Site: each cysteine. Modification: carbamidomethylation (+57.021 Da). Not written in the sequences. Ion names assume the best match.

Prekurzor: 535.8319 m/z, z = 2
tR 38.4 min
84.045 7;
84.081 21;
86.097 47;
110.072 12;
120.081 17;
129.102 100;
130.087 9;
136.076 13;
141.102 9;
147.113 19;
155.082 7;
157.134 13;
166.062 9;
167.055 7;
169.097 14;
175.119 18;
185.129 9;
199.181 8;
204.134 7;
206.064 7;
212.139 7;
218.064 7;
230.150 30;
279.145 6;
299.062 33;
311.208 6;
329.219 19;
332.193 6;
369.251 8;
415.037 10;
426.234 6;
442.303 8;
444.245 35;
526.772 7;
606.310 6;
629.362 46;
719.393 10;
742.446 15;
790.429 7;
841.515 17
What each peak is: Imm-Q-NH3 at 84.045, Imm-K-NH3 at 84.081, Imm-L/I at 86.097, y1-H2O at 129.102, y1-NH3 at 130.087, y1 at 147.113, y2 at 204.134, b2-H2O at 212.139, b2 at 230.150, b3-H2O at 311.208, b3 at 329.219, y3 at 332.193, int. PSLQ at 426.234, b4 at 442.303, y6 at 629.362, y7 at 742.446, y8 at 841.515
ID: TKVIPSLQGK (99%)
Modified residues: none | Monoisotopic mass: 1069.6495 Da | Matched intensity: 58% | Bond coverage: 6 of 9 | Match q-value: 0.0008 | From protein: Glyceraldehyde-3-phosphate dehydrogenase (GAP, D7FSU9) | Position in protein: 260-269

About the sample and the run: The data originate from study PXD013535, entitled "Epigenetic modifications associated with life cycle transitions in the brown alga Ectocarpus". Taxonomy: Ectocarpus siliculosus. Sample conditions: strain: Ec32; material: histones from isolated nuclei; extract: acid-extracted histones, SDS-PAGE gel band, protease digest. The protease here was trypsin. Instrument used: Q Exactive HF-X. Fragmentation used: HCD.